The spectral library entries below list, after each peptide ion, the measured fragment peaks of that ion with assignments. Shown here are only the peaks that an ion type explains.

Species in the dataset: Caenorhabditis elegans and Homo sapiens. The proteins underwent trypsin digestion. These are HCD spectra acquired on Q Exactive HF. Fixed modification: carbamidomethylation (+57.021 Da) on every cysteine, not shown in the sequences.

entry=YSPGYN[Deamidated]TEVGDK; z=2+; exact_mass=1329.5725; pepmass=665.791
m/z       INTENSITY annotation
102.055   0.17      E immonium
129.102   0.32      y1-H2O
130.086   0.24      y1-NH3
136.075   1.00      Y immonium
147.112   0.42      y1
223.107   0.49      a2
251.101   0.17      b2
318.144   0.18      int(PGY)
319.161   0.31      y3
418.226   0.20      y4
433.169   0.24      int(PGYN[Deamidated])
540.740   0.18      y10++
630.304   0.22      y6-H2O
648.319   0.48      y6
763.343   0.54      y7
926.401   0.30      y8
983.427   0.41      y9
1080.473  0.17      y10
Probability: 0.99

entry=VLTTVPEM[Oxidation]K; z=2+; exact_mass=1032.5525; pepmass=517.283
m/z       INTENSITY annotation
72.081    0.47      V immonium
74.060    0.04      T immonium
84.044    0.06      E-H2O immonium
84.081    0.09      K-NH3 immonium
86.096    1.00      L/I immonium
102.055   0.02      E immonium
129.102   0.11      y1-H2O
130.086   0.06      y1-NH3
147.112   0.08      y1
173.128   0.05      int(TV-CO)
183.112   0.02      int(TV-H2O)
185.164   0.39      a2
187.144   0.03      int(LT-CO)
197.127   0.02      int(VP)
199.107   0.02      int(PE-CO)
201.123   0.03      int(TV)
213.159   0.16      b2
215.139   0.04      int(LT)
227.102   0.04      int(PE)
230.150   0.04      y2-CH4SO
294.147   0.11      y2
374.137   0.04      int(PEM[Oxidation])
397.245   0.02      b4-H2O
456.244   0.18      y4-CH4SO
520.242   0.33      y4
619.312   0.05      y5
656.364   0.02      y6-CH4SO
720.360   0.03      y6
757.406   0.04      y7-CH4SO
821.407   0.05      y7
Probability: 0.99

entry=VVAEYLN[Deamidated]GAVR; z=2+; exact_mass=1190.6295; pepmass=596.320
m/z       INTENSITY annotation
86.096    1.00      L/I immonium
136.076   0.16      Y immonium
143.117   0.03      int(VA-CO)
171.113   0.11      int(VA)
171.149   0.92      a2
173.091   0.06      int(AE-CO)
175.118   0.10      y1
199.144   0.48      b2
201.086   0.15      int(AE)
270.180   0.14      b3
300.155   0.07      int(VAE)
364.148   0.06      int(AEY)
402.244   0.39      y4
500.245   0.04      y5-NH3
517.271   0.29      y5
630.355   0.25      y6
793.410   0.31      y7
922.452   0.11      y8
993.500   0.28      y9
Probability: 0.99